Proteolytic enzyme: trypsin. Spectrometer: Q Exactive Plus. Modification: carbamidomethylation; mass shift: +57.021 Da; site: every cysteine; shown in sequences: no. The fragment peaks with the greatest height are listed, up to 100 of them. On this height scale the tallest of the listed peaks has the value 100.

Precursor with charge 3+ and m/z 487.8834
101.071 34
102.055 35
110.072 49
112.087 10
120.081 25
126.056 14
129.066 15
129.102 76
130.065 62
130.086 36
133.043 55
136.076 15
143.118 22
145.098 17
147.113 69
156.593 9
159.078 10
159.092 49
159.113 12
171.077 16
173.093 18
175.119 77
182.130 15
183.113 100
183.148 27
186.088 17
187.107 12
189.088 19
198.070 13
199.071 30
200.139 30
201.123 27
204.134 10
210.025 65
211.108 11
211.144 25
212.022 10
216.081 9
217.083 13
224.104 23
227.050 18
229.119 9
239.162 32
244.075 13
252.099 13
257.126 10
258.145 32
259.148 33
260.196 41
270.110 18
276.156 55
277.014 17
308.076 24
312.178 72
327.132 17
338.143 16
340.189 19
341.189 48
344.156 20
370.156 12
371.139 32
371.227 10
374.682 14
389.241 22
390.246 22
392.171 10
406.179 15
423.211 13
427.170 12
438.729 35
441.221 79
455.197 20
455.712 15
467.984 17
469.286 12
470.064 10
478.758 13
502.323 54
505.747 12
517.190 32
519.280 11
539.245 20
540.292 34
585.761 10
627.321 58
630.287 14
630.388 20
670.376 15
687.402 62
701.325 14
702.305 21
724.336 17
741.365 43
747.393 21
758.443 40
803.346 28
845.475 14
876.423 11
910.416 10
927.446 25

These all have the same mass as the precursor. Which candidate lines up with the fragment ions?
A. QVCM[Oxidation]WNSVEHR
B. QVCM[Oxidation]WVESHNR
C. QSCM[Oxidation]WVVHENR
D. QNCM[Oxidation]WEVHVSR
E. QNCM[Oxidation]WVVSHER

A
Counting the matched b and y ions gives 8 for A, 4 for B, 1 for C, 1 for D and 3 for E.

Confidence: 0.99
Peak labels: 101.07 a1, 102.06 immonium E, 110.07 immonium H, 112.09 immonium R-NH3, 133.04 immonium C(cam), 156.59 y2^2+, 159.09 immonium W, 175.12 y1, 200.14 a2, 211.11 b2-NH3, 312.18 y2, 370.16 b3-H2O, 371.14 b3-NH3, 423.21 y3-H2O, 441.22 y3, 455.71 y7-NH3^2+, 517.19 b4-H2O, 540.29 y4, 627.32 y5, 724.34 y6-NH3, 741.37 y6, 910.42 y7-NH3, 927.45 y7